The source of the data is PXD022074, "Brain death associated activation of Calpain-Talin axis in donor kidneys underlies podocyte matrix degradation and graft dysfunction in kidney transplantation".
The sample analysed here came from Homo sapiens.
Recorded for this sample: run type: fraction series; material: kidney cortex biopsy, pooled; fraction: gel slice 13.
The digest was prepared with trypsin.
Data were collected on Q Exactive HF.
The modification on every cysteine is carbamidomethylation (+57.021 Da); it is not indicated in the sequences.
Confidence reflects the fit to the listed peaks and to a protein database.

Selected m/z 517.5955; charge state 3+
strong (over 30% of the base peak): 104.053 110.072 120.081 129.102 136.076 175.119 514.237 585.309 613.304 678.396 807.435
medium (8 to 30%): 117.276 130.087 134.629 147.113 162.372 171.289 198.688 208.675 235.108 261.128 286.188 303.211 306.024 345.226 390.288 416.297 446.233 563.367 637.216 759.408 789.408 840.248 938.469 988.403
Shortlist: {"NRENVMEDFLKR": "almost certain"}
Modifications: none; Monoisotopic mass: 1549.7671 Da; Precursor error: -1.6 ppm; Bonds covered: 8 of 11; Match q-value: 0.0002; Source protein: 6-phosphofructo-2-kinase/fructose-2,6-bisphosphatase 2 (PFKFB2, O60825); Protein positions: 182-193; Taxon: Homo sapiens; Observed mass: 1549.765 Da; Order taken from the database: N1-N4
Matched peaks:
y1 +R	175.119
y2 +K	303.211
y3 +L	416.297
y4 +F	563.367
y5 +D	678.396
y6 +E	807.435
y7 +M	938.469
b4	514.237
b5 +V	613.304
b8 +MED	988.403
y2-NH3	286.188
a5	585.309
immonium M	104.053
immonium F	120.081